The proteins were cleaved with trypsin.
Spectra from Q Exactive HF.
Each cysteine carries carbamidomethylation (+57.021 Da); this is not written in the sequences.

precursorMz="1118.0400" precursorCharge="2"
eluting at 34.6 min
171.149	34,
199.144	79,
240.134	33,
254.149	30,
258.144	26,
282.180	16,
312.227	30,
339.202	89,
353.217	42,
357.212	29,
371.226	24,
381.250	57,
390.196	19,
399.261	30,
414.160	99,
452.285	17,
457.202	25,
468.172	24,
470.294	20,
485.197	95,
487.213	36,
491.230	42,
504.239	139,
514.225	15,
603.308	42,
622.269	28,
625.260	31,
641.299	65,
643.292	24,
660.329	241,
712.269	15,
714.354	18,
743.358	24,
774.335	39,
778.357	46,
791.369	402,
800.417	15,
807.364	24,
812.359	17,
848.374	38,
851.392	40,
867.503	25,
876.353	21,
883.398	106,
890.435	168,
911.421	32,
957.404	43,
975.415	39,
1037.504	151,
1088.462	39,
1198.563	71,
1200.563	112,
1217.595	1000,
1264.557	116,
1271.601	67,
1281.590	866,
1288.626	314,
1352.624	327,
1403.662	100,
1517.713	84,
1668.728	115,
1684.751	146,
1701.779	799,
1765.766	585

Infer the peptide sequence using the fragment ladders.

The neutral mass calculated from the precursor m/z 1118.0400 and charge 2+ is 2234.065 Da.

Reading from the C-terminal end, the y series starts at water plus a proton (19.018):
y ion 390.196: +371.178 = a gap, left open
y ion 504.239: +114.043 = N
y ion 603.308: +99.069 = V
y ion 660.329: +57.021 = G
y ion 791.369: +131.040 = M
y ion 890.435: +99.066 = V
y ion 1037.504: +147.069 = F
y ion 1281.590: +244.086 = possibly D + E, or M(+15.99) + P
y ion 1352.624: +71.034 = A
y ion 1668.728: +316.104 = a gap, left open
y ion 1765.766: +97.038 = P
Last y ion to whole peptide (MH+): 469.31 = a gap, left open

For the b series, read from the N-terminus and start from a proton (1.007):
b2 199.144: +198.137 = a gap consistent with V + V
b3 312.227: +113.083 = L/I
b4 399.261: +87.034 = S
b5 470.294: +71.033 = A
b ion 1198.563: +728.269 = a gap, left open

That gives <gap 198.137>LSAP<gap 316.104>A<gap 244.086>FVMGVN<gap 371.178>; these steps do not settle the rest. I and L are not distinguished.

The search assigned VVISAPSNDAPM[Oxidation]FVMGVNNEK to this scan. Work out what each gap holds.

- VV: calculated 198.137, observed 198.137
- SND: calculated 316.102, observed 316.104
- PM[Oxidation]: calculated 244.088, observed 244.086
- NEK: calculated 371.180, observed 371.178
Peptide mass: 2234.071 Da (calculated).

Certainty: 0.99
Fragment ions:
171.15: a2
199.14: b2
258.14: y2-H2O
312.23: b3
371.23: int. VISA
381.25: b4-H2O
390.20: y3
399.26: b4
414.16: int. PSND
452.29: b5-H2O
457.20: int. VNNE
470.29: b5
485.20: int. PSNDA
487.21: y4-NH3
491.23: int. PM[Oxidation]FV
504.24: y4
603.31: y5
622.27: int. PM[Oxidation]FVM
641.30: y11²⁺
660.33: y6
774.34: y7-NH3
791.37: y7
851.39: y16-CH4SO²⁺
883.40: y16²⁺
890.44: y8
1037.50: y9
1198.56: b12
1217.60: y11-CH4SO
1264.56: y11-NH3
1281.59: y11
1288.63: y12-CH4SO
1352.62: y12
1403.66: y13-CH4SO
1668.73: y15
1701.78: y16-CH4SO
1765.77: y16